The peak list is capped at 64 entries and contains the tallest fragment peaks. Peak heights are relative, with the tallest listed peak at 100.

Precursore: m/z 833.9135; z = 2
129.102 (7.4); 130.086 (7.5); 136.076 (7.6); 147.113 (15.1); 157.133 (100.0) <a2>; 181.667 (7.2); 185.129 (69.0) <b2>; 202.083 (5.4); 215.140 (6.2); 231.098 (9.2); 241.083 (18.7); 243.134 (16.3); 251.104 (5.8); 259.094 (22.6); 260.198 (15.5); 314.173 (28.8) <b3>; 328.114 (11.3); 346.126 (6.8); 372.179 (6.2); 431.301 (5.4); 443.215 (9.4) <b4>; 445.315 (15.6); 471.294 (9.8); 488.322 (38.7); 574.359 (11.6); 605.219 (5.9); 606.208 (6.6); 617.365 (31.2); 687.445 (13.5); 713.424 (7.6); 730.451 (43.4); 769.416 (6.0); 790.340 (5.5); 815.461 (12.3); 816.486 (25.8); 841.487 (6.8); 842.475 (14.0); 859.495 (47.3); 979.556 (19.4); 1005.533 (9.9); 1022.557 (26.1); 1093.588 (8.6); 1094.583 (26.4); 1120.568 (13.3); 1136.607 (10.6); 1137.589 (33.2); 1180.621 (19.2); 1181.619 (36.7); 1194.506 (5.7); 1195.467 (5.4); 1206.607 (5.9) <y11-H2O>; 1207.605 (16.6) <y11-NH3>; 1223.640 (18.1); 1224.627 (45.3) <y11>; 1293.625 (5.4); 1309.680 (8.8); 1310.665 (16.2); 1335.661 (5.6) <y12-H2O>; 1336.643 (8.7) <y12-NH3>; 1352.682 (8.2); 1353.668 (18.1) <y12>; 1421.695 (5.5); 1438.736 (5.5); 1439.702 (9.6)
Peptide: LAEERGAFPAFTDSR, probability 45%; or HGAERM[Oxidation]TRVSFGFR, probability 20%
Different peptides fit this precursor.

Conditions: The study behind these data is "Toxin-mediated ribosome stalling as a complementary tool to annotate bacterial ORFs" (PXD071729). The biological material was derived from Mycobacterium tuberculosis H37Rv. Proteins were subjected to digestion with trypsin. Instrument: Orbitrap Eclipse.